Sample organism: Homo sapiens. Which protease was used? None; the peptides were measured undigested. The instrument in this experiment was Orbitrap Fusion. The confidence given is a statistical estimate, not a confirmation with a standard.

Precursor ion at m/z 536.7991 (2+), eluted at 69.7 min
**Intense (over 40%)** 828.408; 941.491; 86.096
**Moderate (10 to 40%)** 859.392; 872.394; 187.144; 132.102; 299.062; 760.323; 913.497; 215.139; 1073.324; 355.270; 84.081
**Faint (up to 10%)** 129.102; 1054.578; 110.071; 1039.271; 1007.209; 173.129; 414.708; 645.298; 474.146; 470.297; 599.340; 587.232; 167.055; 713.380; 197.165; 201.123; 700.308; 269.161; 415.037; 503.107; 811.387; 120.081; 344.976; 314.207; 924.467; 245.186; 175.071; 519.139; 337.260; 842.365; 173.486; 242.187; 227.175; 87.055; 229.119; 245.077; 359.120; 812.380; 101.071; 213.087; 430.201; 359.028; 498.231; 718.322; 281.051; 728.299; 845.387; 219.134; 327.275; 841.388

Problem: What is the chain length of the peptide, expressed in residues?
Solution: It contains 9 residues.

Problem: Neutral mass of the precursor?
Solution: 1071.584 Da, found by subtracting 1.00728 from the m/z and multiplying the difference by 2.

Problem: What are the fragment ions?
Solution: imm. K-NH3 at 84.081 | imm. L/I at 86.096 | imm. N at 87.055 | y1+ at 132.102 | internal ID-CO at 201.123 | y2-H2O+ at 227.175 | internal ID at 229.119 | b2+ at 242.187 | internal DE at 245.077 | y2+ at 245.186 | a3+ at 327.275 | b3-H2O+ at 337.260 | b3+ at 355.270 | internal DEN at 359.120 | b7++ at 414.708 | b4+ at 470.297 | internal DEND at 474.146 | b5+ at 599.340 | y6-H2O+ at 700.308 | b6+ at 713.380 | y6+ at 718.322 | b7-NH3+ at 811.387 | b7+ at 828.408 | a8+ at 913.497 | b8-NH3+ at 924.467 | b8+ at 941.491

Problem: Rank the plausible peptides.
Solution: {"KLIDENDLL": 0.99}
Probable second peptide in the scan: TLVDFDNHL (2+), giving b2+ at 215.139 | y2+ at 269.161 | b3+ at 314.207 | y4+ at 498.231 | y5+ at 645.298 | y6+ at 760.323 | y7+ at 859.392